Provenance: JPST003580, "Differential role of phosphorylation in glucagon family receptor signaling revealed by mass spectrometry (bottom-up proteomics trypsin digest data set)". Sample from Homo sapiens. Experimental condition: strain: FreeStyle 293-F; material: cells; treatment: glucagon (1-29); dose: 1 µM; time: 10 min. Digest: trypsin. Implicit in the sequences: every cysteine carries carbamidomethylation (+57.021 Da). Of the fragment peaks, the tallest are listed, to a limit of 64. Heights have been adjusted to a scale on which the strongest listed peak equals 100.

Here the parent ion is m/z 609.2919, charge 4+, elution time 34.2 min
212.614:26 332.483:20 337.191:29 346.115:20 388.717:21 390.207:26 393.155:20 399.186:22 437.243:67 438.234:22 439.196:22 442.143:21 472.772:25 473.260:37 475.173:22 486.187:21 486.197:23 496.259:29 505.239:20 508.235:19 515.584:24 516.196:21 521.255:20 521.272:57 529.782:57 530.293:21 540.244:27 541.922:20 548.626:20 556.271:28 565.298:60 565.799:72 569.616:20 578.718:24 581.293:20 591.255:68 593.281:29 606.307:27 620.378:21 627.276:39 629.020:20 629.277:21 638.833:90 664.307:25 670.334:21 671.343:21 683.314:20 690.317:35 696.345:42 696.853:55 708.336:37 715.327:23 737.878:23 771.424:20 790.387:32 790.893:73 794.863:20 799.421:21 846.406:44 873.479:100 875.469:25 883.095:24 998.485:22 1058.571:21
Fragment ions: 388.717 y6++ | 873.479 y7 | 437.243 y7++ | 1058.571 y9 | 529.782 y9++ | 565.298 y10++ | 638.833 y11++ | 696.345 y12++ | 790.387 y14++ | 998.485 y18++ | 439.196 b3 | 540.244 b4 | 627.276 b5 | 521.272 y9-NH3++ | 737.878 y13-H2O++ | 846.406 y15-NH3++ | 708.336 b6-H2O | 565.799 y10++ 13C
Proposed peptide: FYQTSVESTDFANAPEESRKK
Certainty: firm, 99%
Other possibilities: none found
Monoisotopic mass: 2433.1448 Da; Precursor mass error: -2.6 ppm; Intensity explained: 41%; Organism: Homo sapiens; Precursor neutral mass: 2433.138 Da; Order not shown by the fragments: F1-Q3, V6-E7, S8-T9, N13-A14, E16-K21